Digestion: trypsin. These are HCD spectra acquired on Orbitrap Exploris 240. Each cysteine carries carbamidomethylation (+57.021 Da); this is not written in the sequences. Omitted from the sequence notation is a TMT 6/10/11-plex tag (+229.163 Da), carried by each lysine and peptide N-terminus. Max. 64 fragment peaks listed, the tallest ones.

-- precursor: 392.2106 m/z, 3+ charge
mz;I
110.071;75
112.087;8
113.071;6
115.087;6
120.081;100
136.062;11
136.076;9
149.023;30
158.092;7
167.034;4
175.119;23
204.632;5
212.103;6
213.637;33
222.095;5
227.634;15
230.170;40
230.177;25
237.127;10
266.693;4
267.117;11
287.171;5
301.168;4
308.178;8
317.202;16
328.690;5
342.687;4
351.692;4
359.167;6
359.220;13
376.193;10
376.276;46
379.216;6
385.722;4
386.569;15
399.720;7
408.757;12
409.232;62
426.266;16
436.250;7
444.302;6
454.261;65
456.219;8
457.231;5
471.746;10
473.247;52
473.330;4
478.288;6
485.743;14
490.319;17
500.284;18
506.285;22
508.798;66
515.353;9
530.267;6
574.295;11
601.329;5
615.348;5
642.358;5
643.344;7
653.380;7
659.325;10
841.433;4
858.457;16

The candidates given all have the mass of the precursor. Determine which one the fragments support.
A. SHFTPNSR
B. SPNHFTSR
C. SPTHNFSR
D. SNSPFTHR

Best fit: A
Number of matched b and y ions: 11 for A, 2 for B, 2 for C and 2 for D.

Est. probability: 99%
Peak identities: 110.07: imm. H; 112.09: imm. R-NH3; 120.08: imm. F; 158.09: y1-NH3; 175.12: y1; 212.10: int PN; 227.63: b2++; 230.17: cleaved tag; 237.13: y4++; 301.17: b3++; 317.20: b1; 342.69: b4-H2O++; 351.69: b4++; 359.17: y3-NH3; 376.19: y3; 426.27: a2; 436.25: b2-H2O; 454.26: b2; 456.22: y4-NH3; 473.25: y4; 574.30: y5; 601.33: b3